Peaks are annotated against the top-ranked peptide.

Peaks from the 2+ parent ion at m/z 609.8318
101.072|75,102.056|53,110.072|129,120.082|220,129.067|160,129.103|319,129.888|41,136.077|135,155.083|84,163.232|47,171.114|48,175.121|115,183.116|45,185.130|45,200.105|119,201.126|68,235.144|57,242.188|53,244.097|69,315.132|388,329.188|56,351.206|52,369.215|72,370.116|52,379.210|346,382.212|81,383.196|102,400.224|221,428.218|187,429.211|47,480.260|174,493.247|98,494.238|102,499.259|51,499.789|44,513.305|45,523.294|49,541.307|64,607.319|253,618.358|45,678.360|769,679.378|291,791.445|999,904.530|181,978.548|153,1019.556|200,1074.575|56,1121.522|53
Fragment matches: 101.072 a2, 120.082 imm. F, 129.067 b2, 175.121 y1, 185.130 int(IA), 200.105 b3, 315.132 b4, 379.210 y3, 400.224 a5, 428.218 b5, 494.238 y4, 513.305 a6, 523.294 b6-18, 541.307 b6, 607.319 y5, 678.360 y6, 791.445 y7, 904.530 y8, 1019.556 y9
Leading candidate: AGADIIAIDGFR
Probability correct: 99%
Modified residues: none
Calculated monoisotopic mass: 1217.6404 Da
Precursor neutral mass: 1217.649 Da

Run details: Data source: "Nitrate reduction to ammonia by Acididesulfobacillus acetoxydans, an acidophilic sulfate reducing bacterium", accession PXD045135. The sample under study is from Acididesulfobacillus acetoxydans. Sample conditions: strain: DSM 29876; material: cells; medium: anoxic basal medium with glycerol and yeast extract; time: mid-exponential phase; treatment: nitrate as electron acceptor (20 mM nitrate). Digestion protease: trypsin. Acquisition details: instrument Orbitrap Exploris 480, fragmentation HCD.